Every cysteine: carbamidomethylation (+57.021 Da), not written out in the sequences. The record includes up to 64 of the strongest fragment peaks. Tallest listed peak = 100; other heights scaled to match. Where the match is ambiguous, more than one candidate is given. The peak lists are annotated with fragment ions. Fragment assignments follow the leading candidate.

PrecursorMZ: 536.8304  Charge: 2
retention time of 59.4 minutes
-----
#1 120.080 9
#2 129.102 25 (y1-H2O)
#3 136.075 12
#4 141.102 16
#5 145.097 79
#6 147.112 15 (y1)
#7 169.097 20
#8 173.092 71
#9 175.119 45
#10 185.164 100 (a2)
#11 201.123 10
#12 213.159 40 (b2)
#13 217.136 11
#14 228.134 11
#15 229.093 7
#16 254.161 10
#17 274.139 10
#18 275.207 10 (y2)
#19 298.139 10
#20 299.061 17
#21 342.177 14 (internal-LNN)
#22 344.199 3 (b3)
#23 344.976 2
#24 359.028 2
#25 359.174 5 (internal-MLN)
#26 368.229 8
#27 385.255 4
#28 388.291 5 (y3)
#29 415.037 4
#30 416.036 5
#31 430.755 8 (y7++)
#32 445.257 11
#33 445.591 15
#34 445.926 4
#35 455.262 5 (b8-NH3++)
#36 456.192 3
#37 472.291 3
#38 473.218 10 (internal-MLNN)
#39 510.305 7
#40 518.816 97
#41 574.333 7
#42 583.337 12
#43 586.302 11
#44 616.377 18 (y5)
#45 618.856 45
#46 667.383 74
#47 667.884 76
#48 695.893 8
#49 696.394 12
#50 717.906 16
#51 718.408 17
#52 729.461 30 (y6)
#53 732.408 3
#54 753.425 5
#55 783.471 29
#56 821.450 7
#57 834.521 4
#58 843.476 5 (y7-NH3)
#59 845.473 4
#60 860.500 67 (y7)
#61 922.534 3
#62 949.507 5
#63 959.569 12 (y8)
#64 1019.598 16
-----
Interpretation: LVMLNNLKK (near certain)
Modifications: none; Monoisotopic mass: 1071.6474 Da; Explained intensity: 30%; Bond coverage: 7 of 8; Precursor neutral mass: 1071.646 Da; Order taken from the database: none

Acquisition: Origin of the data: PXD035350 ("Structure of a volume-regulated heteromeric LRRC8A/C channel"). Species listed for the study: Homo sapiens and Mus musculus. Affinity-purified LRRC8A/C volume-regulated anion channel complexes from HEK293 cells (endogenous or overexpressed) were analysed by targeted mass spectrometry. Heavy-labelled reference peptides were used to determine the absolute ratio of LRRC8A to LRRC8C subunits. Digestion protease: trypsin. Spectra from Orbitrap Exploris 480.